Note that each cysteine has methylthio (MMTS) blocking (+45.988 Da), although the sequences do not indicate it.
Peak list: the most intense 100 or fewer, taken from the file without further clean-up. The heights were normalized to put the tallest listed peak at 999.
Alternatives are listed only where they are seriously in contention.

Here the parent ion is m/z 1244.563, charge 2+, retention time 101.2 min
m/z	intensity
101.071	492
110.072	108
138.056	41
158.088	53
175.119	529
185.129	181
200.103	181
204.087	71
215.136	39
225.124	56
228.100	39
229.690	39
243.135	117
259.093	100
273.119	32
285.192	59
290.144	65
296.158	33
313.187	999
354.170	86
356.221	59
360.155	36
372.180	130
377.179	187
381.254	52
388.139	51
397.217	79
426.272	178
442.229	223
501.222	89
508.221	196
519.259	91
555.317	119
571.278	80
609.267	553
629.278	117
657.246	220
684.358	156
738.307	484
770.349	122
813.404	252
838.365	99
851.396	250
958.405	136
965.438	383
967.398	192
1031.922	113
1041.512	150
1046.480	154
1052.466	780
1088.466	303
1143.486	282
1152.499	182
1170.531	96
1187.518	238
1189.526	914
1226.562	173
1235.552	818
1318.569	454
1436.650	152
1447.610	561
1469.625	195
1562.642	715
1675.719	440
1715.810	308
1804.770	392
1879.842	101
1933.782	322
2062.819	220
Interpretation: IAQLEEELDEEHSNIETMSDR (prob. 0.99)
PTMs: none
Molecular formula: C101H162N28O43S
Intensity explained: 86%
Backbone bonds with an ion: 19 of 20
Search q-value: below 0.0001
Order not shown by the fragments: I1-A2
Peak labels: b3 (313.187) | y10 (1189.526) | precursor-H2O++ (1235.552) | y9 (1052.466) | y13 (1562.642) | y12 (1447.610) | y5 (609.267) | y1 (175.119) | imm. Q (101.071) | y6 (738.307) | y11 (1318.569) | y14 (1675.719) | y15 (1804.770) | y8 (965.438) | y16 (1933.782) | y18++ (1088.466) | y19-H2O++ (1143.486) | b7 (813.404) | y7 (851.396) | internal-AQLE (442.229) | y17 (2062.819) | y4 (508.221) | y16++ (967.398) | y3 (377.179) | y19++ (1152.499) | internal-AQ (200.103) | b2 (185.129) | b4 (426.272) | b6 (684.358) | b12 (1436.650) | b9 (1041.512) | y16-H2O++ (958.405) | internal-LEE (372.180) | b5 (555.317) | internal-LE (243.135) | y17++ (1031.922) | imm. H (110.072) | b16 (1879.842) | internal-EE (259.093) | y14++ (838.365) | b10 (1170.531) | internal-LEEE (501.222) | y2 (290.144) | a3 (285.192) | internal-LE-H2O (225.124) | y3-NH3 (360.155) | b3-NH3 (296.158) | y2-NH3 (273.119)

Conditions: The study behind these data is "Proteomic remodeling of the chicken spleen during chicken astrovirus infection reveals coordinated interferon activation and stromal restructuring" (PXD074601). This sample is of Gallus gallus origin. Sample conditions: strain: specific-pathogen-free White Leghorn; material: spleen; time: 4 days post-infection. Protease: trypsin. Spectra were acquired on Q Exactive.